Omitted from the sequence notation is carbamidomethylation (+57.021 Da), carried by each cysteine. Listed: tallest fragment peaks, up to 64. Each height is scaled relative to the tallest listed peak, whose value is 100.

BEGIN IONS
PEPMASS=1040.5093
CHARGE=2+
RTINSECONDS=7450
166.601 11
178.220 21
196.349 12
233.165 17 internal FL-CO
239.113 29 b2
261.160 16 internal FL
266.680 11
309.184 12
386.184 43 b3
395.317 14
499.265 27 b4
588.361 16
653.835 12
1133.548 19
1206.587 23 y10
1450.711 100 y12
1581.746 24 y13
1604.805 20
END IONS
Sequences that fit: {"THFLMPFPVNYVGECIR": "90%"}
Modifications: only the fixed ones | Monoisotopic mass: 2079.0070 Da | Precursor mass error: -1.4 ppm | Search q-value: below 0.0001 | Stretches of unproven order: T1-H2, P6-F7, P8-R17

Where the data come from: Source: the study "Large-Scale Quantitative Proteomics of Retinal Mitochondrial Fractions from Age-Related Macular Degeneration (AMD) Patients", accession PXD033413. Sample organism: Homo sapiens. Digest: trypsin. The peptides were measured on Orbitrap Fusion Lumos.